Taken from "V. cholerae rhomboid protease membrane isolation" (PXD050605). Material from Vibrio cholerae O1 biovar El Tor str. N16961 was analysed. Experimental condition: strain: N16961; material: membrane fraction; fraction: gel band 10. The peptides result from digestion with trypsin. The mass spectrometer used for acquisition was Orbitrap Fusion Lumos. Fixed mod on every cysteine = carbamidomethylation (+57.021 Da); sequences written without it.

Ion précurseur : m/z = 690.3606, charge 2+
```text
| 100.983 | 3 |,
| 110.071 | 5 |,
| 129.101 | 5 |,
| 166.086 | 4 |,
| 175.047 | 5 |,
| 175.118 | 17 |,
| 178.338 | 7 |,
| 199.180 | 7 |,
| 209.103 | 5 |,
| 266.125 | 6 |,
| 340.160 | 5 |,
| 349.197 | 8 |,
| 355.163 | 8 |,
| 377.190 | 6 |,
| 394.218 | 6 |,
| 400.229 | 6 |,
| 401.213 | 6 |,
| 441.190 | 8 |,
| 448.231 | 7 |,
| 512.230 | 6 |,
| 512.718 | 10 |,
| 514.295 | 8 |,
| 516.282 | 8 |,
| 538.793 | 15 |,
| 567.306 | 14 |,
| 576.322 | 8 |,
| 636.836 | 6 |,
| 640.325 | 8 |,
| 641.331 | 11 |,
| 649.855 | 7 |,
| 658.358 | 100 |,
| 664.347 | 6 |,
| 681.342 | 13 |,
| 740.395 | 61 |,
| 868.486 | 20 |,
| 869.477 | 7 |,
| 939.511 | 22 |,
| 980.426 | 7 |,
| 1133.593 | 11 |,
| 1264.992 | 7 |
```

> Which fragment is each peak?
y1 +R (175.12), y3 +PE (401.21), y4 +L (514.30), y6 +PE (740.40), y7 +K (868.49), y8 +A (939.51), y9^2+ +H (538.79), y10 +G (1133.59), y10^2+ (567.31), b4 (441.19), b5 +A (512.23), b6 +K (640.33), b4-CH4SO (377.19), b5-CH4SO (448.23), b6-CH4SO (576.32), parent-CH4SO^2+ (658.36), parent-H2O^2+ (681.34), int HA (209.10), int GHA (266.13), int GHAK (394.22), Imm-H (110.07)

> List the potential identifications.
VM[+15.9949]GHAKPELPER (confident)

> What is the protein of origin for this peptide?
UPF0250 protein VC_0945 (VC_0945, Q9KTF7), residues 24 to 35.

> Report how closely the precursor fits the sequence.
Theoretical m/z = 690.3586, thus error = +2.8 ppm.

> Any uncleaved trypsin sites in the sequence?
None were missed.

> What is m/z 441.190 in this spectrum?
m/z: 441.190 | Ion: b4 | Description: the first 4 residues (VMGH), charge 1+